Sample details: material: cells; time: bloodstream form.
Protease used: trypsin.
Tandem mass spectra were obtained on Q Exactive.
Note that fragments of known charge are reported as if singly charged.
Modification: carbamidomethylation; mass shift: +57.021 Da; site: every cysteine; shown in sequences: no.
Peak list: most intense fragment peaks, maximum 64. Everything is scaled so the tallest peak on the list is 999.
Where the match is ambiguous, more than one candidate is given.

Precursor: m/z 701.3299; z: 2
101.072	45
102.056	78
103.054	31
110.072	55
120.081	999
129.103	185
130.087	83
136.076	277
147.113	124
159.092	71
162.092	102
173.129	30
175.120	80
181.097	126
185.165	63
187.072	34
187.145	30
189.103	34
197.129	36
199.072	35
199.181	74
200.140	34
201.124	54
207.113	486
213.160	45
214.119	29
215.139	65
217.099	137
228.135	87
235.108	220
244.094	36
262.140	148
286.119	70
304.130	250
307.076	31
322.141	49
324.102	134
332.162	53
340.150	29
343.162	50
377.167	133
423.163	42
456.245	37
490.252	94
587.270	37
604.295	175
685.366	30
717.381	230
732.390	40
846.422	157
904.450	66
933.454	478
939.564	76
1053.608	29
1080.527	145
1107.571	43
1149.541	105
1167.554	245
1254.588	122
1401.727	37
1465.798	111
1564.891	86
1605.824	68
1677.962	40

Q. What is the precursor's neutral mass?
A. 1400.645 Da, obtained as 2 × (m/z − 1.00728).

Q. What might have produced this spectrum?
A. FSSFSELNLDDK 99%

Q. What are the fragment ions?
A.
mz,ion
102.056,immonium E
120.081,immonium F
129.103,y1-H2O+
130.087,y1-NH3+
147.113,y1+
200.140,int(LN-CO)
207.113,a2+
217.099,b2-H2O+
228.135,int(LN)
235.108,b2+
262.140,y2+
304.130,b3-H2O+
322.141,b3+
343.162,int(NLD)
377.167,y3+
456.245,int(LNLD)
490.252,y4+
587.270,y5-NH3+
604.295,y5+
717.381,y6+
846.422,y7+
933.454,y8+
1080.527,y9+
1149.541,y10-H2O+
1167.554,y10+
1254.588,y11+

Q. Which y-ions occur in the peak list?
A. y1, y2, y3, y4, y5, y6, y7, y8, y9, y10 and y11.

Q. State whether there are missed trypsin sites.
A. Zero missed sites.

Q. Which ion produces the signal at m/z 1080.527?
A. At m/z 1080.527: y9+, corresponding to the last 9 residues (FSELNLDDK), charge 1+.

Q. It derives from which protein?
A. Thimet oligopeptidase A, putative (Tb07.8P12.250, Q57U35), residues 272 to 283.